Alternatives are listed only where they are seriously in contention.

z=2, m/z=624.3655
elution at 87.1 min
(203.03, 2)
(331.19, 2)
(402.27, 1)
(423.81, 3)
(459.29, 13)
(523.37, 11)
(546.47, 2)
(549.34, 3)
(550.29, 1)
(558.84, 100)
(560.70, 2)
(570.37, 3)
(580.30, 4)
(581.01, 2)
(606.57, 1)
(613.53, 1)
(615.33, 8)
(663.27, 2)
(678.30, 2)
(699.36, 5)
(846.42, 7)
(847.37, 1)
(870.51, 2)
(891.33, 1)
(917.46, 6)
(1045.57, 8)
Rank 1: (tmt)-AGIVEFAQAL (prob. 99%)
Modified residues: a TMT 6/10/11-plex tag on the N-terminus
Theoretical neutral mass: 1246.7124 Da
Bond coverage: 5 of 9
Protein match: Bifunctional purine biosynthesis protein PurH (purH, Q8X611)
Taxon: Escherichia coli
Fragment assignments: 331.19 [y_3]; 402.27 [y_4]; 549.34 [y_5]; 570.37 [b_4]; 699.36 [b_5]; 846.42 [b_6]; 917.46 [b_7]; 1045.57 [b_8]; 615.33 [parent-H2O^2+]; 847.37 [b_6 isotope]

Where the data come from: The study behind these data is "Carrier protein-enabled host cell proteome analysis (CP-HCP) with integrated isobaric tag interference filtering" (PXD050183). Species of origin: Escherichia coli. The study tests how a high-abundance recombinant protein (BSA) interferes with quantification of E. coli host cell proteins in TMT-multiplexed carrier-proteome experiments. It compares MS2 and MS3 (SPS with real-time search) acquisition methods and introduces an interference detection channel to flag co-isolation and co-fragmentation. Sample details: strain: DH5-alpha; material: cell lysate digest; medium: LB broth. Protease used: trypsin. Fragment spectra were generated by CID and measured on Orbitrap Fusion. Fragments were measured at unit resolution, so match them within 0.5 m/z.